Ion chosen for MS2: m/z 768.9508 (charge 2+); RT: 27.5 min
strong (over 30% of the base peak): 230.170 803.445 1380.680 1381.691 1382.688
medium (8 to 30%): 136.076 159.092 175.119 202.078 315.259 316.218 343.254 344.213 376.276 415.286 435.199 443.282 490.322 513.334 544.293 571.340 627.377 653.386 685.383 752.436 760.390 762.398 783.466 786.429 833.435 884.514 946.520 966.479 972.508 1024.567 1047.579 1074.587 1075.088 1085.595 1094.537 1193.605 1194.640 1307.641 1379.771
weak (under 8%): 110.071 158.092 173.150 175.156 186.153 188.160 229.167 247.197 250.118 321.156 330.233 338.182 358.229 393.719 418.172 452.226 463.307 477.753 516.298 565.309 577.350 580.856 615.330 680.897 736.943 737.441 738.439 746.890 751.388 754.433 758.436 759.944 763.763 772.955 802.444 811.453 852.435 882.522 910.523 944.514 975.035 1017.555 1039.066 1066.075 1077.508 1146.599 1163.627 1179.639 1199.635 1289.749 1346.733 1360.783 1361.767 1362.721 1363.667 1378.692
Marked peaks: 376.276 -> y1, 513.334 -> y2, 627.377 -> y3, 783.466 -> y5, 884.514 -> y6, 1047.579 -> y7, 1194.640 -> y8, 343.254 -> b1, 490.322 -> b2, 653.386 -> b3, 754.433 -> b4, 811.453 -> b5, 910.523 -> b6, 1024.567 -> b7, 315.259 -> a1, 882.522 -> a6, 759.944 -> p-18^2, 110.071 -> immonium H, 136.076 -> immonium Y, 230.170 -> cleaved tag
Candidate peptides:
  [TMT6plex]-LFYTGVNHK[TMT6plex] 0.99
Modifications: a TMT 6/10/11-plex tag on the N-terminus and a TMT 6/10/11-plex tag on K9
Molecular formula: C67[13C]8H115N15[15N]2O17
Theoretical neutral mass: 1535.8866 Da

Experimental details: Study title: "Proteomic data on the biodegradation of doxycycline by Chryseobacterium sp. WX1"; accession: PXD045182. Biological source: Chryseobacterium sp. P567. Recorded for this sample: strain: WX1; material: cells; time: 24 h; medium: doxycycline degradation medium. For digestion, trypsin was used. These are HCD spectra acquired on Orbitrap Exploris 480.